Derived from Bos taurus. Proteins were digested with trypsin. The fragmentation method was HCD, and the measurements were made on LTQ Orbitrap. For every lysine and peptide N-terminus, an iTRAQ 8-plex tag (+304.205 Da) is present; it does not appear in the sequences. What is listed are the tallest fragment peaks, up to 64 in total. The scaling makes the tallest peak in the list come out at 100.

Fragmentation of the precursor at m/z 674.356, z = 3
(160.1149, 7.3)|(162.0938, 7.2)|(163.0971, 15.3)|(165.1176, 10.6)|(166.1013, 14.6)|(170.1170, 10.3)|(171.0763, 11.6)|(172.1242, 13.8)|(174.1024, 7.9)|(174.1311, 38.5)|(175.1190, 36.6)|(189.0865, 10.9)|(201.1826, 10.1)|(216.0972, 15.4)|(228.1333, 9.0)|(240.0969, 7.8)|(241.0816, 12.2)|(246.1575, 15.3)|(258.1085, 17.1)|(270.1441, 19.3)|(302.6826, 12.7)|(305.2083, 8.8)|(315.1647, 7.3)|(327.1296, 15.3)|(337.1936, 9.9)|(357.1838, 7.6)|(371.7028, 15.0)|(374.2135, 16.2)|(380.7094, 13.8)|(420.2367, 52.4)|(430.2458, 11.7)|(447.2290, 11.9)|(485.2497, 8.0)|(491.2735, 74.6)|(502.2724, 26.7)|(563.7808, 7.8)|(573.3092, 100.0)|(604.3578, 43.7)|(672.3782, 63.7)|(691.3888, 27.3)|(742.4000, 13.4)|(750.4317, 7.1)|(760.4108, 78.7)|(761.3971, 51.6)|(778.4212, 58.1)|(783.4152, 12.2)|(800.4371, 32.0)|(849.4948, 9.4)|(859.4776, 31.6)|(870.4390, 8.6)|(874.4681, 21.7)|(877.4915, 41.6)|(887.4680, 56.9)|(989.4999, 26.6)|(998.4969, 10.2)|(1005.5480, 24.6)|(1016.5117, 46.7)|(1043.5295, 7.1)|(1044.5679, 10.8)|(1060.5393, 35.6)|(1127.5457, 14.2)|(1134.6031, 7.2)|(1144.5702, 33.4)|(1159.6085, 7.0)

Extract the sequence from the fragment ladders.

Precursor at m/z 674.356 and 3+, hence neutral mass 2020.046 Da.

y ions read from the C-terminal end; the starting point is water plus a proton (19.018):
y1 175.1190: +156.1012 = R
y2 246.1575: +71.0385 = A
y3 374.2135: +128.0560 = Q
y4 502.2724: +128.0589 = Q
y5 573.3092: +71.0368 = A
y6 672.3782: +99.0690 = V
y7 800.4371: +128.0589 = Q
y8 887.4680: +87.0309 = S
y9 1016.5117: +129.0437 = E
y10 1144.5702: +128.0585 = Q
Spacing between the final y ion and MH+: 876.48 = a gap of unknown composition

In the b series, reading runs from the N-terminus and begins at a proton (1.007):
b1 420.2367: +419.2294 = D with the terminal +304.21
b2 491.2735: +71.0368 = A
b3 604.3578: +113.0843 = L/I
b4 691.3888: +87.0310 = S
b5 778.4212: +87.0324 = S
b6 877.4915: +99.0703 = V
b7 1005.5480: +128.0565 = Q
b8 1134.6031: +129.0551 = E

Match = DALSSVQESQVAQQAR, mass (calc.) = 2020.049 Da. These steps cannot tell L from I.

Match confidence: confident
Explained peaks: 175.1190 is y1, 216.0972 is internal-SQ, 228.1333 is internal-VQ, 240.0969 is internal-QE-H2O, 246.1575 is y2, 258.1085 is internal-QE, 315.1647 is internal-SVQ, 357.1838 is y3-NH3, 374.2135 is y3, 420.2367 is b1, 485.2497 is y4-NH3, 491.2735 is b2, 502.2724 is y4, 563.7808 is y10-H2O++, 573.3092 is y5, 604.3578 is b3, 672.3782 is y6, 691.3888 is b4, 750.4317 is a5, 760.4108 is b5-H2O, 778.4212 is b5, 783.4152 is y7-NH3, 800.4371 is y7, 849.4948 is a6, 859.4776 is b6-H2O, 870.4390 is y8-NH3, 877.4915 is b6, 887.4680 is y8, 998.4969 is y9-H2O, 1005.5480 is b7, 1016.5117 is y9, 1127.5457 is y10-NH3, 1134.6031 is b8, 1144.5702 is y10